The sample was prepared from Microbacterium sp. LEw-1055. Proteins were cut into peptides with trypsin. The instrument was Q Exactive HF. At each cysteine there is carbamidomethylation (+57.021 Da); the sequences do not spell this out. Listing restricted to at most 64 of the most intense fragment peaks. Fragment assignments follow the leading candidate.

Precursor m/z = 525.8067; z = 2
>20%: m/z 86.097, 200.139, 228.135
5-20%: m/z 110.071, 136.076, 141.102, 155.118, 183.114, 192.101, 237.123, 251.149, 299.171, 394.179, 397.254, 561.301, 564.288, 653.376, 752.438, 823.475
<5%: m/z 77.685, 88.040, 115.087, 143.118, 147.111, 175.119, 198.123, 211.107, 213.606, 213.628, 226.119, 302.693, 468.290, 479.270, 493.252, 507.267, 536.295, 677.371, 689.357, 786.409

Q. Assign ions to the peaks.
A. y1 = 147.111, y3 = 397.254, y4 = 468.290, y6 = 653.376, y7 = 752.438, y8 = 823.475, b2 = 228.135, b3 = 299.171, b2-NH3 = 211.107, a2 = 200.139, int(HI) = 251.149, int(GQAH) = 394.179, Imm-L/I = 86.097, Imm-H = 110.071

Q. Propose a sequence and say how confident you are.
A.
  NIAVGQAHIK (0.99)

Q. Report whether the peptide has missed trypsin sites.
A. No site was missed.

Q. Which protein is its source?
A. Small ribosomal subunit protein uS11 (rpsK, A0A147F509, Microbacterium testaceum), residues 18 to 27.

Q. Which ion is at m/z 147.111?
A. Identity of m/z 147.111: y1 - the last residue (K), charge 1+.

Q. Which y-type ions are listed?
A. y1, y3, y4, y6, y7 and y8.